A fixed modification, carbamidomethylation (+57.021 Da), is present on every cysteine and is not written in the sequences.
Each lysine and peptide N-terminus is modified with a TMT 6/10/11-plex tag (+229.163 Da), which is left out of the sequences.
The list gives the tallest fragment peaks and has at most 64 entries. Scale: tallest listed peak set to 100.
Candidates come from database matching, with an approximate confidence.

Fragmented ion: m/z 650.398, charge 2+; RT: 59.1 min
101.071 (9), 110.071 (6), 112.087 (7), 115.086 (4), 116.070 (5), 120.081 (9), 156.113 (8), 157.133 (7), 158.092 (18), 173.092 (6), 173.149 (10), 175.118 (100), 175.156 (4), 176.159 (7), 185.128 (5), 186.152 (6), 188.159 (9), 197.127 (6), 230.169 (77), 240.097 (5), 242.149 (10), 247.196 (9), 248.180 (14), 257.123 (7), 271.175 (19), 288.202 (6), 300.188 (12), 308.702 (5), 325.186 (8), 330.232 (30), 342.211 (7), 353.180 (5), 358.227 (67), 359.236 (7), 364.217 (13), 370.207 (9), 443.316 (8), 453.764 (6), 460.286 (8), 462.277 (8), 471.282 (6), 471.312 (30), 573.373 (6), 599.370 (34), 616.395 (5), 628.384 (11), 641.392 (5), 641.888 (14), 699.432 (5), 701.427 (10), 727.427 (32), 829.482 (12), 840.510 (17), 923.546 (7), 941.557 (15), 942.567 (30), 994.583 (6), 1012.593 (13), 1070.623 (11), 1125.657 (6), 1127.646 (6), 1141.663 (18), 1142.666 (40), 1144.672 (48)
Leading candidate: QLQQLTALR, 0.99
Modifications: only the fixed ones | Molecular formula: C54[13C]4H103N16[15N]O16 | Theoretical neutral mass: 1298.7873 Da | Matched intensity: 67% | Bonds covered: 8 of 8 | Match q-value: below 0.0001 | Residues the ladder does not order: none
Annotated peaks: 175.12 is y1; 288.20 is y2; 359.24 is y3; 460.29 is y4; 573.37 is y5; 701.43 is y6; 829.48 is y7; 942.57 is y8; 358.23 is b1; 471.31 is b2; 599.37 is b3; 727.43 is b4; 840.51 is b5; 941.56 is b6; 1012.59 is b7; 158.09 is y1-NH3; 271.18 is y2-NH3; 342.21 is y3-NH3; 923.55 is b6-H2O; 994.58 is b7-H2O; 330.23 is a1; 443.32 is a2; 699.43 is a4; 641.39 is parent-H2O^2; 641.89 is parent-NH3^2; 157.13 is internal AL-CO; 173.09 is internal TA; 185.13 is internal AL; 242.15 is internal LQ; 257.12 is internal QQ; 370.21 is internal LQQ; 101.07 is imm Q; 112.09 is imm R-NH3; 230.17 is intact tag

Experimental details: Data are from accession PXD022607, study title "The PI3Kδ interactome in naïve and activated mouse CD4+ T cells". The sample was taken from Mus musculus. Conditions of this sample: material: CD4+ T cell blasts; extract: streptavidin affinity purification; mixed: p110δ-AviTag vs control pull-down, unstimulated vs TCR-stimulated. Digested with trypsin. Tandem mass spectra were obtained on Q Exactive Plus by means of HCD fragmentation.